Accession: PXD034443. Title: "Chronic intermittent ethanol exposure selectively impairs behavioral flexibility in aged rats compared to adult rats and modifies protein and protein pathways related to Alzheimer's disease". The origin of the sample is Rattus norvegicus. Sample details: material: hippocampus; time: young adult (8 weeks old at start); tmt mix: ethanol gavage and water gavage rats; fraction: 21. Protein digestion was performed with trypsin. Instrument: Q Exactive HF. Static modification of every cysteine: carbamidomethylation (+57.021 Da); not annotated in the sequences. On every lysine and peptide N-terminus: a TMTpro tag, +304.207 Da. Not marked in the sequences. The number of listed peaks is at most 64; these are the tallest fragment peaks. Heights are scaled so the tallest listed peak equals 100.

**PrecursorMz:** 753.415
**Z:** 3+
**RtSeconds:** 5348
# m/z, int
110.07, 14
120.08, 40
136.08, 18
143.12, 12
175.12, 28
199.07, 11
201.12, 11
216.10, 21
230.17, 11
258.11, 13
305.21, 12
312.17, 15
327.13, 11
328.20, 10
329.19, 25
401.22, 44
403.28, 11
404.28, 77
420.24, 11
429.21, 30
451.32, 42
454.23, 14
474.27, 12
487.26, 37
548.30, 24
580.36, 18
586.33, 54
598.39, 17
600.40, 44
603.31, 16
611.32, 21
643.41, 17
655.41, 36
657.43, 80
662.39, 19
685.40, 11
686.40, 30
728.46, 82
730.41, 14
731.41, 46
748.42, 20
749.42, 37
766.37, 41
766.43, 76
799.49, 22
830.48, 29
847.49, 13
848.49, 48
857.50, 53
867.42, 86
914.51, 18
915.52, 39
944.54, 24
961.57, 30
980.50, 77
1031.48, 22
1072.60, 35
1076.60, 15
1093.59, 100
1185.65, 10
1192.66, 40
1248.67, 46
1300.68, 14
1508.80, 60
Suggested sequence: DQLSVLDNGVDIVVGTPGR [0.90]
Monoisotopic mass: 2257.2239 Da
Backbone bonds with an ion: 9 of 18
Peak identities: [(175.12, "y1"), (329.19, "y3"), (487.26, "y5"), (586.33, "y6"), (685.40, "y7"), (420.24, "b1"), (548.30, "b2"), (748.42, "b4"), (847.49, "b5"), (312.17, "y3-17"), (730.41, "b4-18"), (305.21, "cleaved tag")]